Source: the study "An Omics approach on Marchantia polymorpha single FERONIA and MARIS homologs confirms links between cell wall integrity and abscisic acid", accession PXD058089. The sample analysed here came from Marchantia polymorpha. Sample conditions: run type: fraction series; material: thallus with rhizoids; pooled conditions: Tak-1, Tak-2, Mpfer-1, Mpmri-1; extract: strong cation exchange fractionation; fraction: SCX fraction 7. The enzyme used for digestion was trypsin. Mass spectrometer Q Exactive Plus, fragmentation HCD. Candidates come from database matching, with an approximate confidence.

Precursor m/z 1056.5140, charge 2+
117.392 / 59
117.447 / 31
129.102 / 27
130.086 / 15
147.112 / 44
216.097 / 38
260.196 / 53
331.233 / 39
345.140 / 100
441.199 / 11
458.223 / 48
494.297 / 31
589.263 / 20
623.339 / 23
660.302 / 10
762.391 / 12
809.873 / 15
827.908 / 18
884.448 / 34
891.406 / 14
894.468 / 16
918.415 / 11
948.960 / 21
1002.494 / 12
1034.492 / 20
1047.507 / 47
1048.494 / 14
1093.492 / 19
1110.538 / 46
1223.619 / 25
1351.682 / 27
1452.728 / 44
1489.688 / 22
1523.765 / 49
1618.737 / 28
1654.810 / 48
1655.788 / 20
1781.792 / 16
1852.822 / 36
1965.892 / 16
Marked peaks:
| m/z | ion |
|---|---|
| 129.102 | y1-H2O |
| 130.086 | y1-NH3 |
| 147.112 | y1 |
| 216.097 | b2 |
| 260.196 | y2 |
| 331.233 | y3 |
| 345.140 | b3 |
| 441.199 | b4-NH3 |
| 458.223 | b4 |
| 494.297 | y4 |
| 589.263 | b5 |
| 623.339 | y5 |
| 660.302 | b6 |
| 762.391 | y13²⁺ |
| 809.873 | b14²⁺ |
| 827.908 | y14²⁺ |
| 884.448 | y15²⁺ |
| 891.406 | b15²⁺ |
| 894.468 | y7 |
| 918.415 | b16-NH3²⁺ |
| 948.960 | y16²⁺ |
| 1002.494 | b9 |
| 1047.507 | precursor-H2O²⁺ |
| 1110.538 | y9 |
| 1223.619 | y10 |
| 1351.682 | y11 |
| 1452.728 | y12 |
| 1489.688 | b13 |
| 1523.765 | y13 |
| 1618.737 | b14 |
| 1654.810 | y14 |
| 1781.792 | b15 |
| 1852.822 | b16 |
Proposed sequence: TNEIMATQISERDEYALK - very strong
Chemical formula: C89H146N24O33S
Precursor error: -3.3 ppm
Share of listed intensity explained: 85%
Cleavages seen: 14 of 17
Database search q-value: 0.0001
Protein match: Nucleosome assembly protein (Mp_6g17990, A0AAF6BT83)
Residues: 161-178
Taxon: Marchantia polymorpha